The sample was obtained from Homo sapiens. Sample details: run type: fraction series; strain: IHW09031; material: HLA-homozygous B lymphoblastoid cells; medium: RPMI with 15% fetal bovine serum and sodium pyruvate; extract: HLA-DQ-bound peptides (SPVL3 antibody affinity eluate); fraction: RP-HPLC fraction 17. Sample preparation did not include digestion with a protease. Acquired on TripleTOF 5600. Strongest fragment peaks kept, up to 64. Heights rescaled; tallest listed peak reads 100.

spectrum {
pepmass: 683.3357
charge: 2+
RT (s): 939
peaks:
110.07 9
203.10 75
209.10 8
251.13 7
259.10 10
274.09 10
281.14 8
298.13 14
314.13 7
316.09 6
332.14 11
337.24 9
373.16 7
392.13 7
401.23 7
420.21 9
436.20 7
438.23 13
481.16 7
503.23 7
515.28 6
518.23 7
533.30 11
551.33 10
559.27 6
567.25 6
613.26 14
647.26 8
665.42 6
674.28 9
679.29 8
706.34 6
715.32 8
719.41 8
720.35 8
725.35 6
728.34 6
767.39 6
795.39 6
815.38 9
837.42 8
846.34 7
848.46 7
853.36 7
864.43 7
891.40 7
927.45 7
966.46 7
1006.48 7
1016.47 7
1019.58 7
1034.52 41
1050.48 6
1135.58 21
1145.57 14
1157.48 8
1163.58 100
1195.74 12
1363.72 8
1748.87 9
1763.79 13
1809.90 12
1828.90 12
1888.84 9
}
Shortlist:
1. LPAPATPAEGEEPS (confidence 90%)
Modifications: none | Elemental formula: C59H92N14O23 | Calculated mass: 1364.6460 Da | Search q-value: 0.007
Peak assignments: {"203.10": "y2", "332.14": "y3", "518.23": "y5", "647.26": "y6", "815.38": "y8", "551.33": "b6", "719.41": "b8", "848.46": "b9", "1034.52": "b11", "1163.58": "b12", "314.13": "y3-H2O", "533.30": "b6-H2O", "1145.57": "b12-H2O", "1135.58": "a12", "259.10": "internal EE", "613.26": "internal PAEGEE"}